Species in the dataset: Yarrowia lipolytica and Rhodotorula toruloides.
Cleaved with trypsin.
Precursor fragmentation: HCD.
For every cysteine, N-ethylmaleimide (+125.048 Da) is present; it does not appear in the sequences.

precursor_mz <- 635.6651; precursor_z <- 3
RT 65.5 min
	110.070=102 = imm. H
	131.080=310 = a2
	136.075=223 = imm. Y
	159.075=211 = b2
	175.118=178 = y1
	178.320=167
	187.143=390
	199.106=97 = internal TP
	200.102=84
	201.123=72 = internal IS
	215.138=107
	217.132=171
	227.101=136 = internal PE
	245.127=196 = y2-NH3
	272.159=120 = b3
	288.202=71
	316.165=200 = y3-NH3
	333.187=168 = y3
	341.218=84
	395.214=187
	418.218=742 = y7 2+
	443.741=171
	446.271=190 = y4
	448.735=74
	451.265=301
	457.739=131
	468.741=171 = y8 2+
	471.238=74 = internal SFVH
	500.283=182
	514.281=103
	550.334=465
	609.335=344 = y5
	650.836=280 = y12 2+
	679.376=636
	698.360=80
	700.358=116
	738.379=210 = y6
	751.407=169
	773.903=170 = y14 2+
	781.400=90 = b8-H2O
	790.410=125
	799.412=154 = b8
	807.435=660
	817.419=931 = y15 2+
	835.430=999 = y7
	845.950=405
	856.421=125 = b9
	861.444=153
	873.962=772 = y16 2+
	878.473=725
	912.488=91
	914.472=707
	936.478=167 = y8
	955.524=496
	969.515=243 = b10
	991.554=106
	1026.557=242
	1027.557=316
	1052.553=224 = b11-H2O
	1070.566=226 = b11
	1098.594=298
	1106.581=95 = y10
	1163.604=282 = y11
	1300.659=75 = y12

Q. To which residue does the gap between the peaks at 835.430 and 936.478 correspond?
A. The spacing of 101.048 matches threonine (T), whose residue mass is 101.048.

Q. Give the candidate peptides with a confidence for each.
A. {"SAISFVHGGITPEYLASR": "99%"}
Probably co-isolated: TLGLHTQYLAQEVYLR, 3+, precursor 635.68. Ions: b2 (215.138), y2 (288.202), y3 (451.265), y4 (550.334), y5 (679.376), b7 (751.407), y6 (807.435), y7 (878.473), b8 (914.472), y8 (991.554), b9 (1027.557), b10 (1098.594)